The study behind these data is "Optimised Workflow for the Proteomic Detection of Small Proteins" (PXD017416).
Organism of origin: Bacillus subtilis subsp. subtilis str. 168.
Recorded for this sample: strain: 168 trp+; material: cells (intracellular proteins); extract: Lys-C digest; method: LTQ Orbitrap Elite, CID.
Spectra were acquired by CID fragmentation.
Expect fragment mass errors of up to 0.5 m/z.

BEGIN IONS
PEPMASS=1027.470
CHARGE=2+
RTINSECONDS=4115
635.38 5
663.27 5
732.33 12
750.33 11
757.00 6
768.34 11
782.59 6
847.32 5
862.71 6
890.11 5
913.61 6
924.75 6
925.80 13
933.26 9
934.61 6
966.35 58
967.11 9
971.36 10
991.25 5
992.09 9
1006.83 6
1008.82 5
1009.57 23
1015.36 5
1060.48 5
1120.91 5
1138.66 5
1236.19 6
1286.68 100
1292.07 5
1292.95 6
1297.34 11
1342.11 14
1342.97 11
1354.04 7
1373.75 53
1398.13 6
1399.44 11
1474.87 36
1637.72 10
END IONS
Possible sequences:
* ADETYTSPEDYFLDIFK: 0.99
Elemental formula: C95H132N18O33
Theoretical neutral mass: 2052.9204 Da
Share of listed intensity explained: 49%
Backbone bonds with an ion: 9 of 16
Taxon: Bacillus subtilis
Fragment matches:
  635.38 y(5)
  663.27 b(6)-H2O
  750.33 b(7)-H2O
  768.34 b(7)
  782.59 y(6)
  847.32 b(8)-H2O
  934.61 y(15)++
  992.09 y(16)++
  1060.48 y(8)
  1286.68 y(10)
  1373.75 y(11)
  1474.87 y(12)
  1637.72 y(13)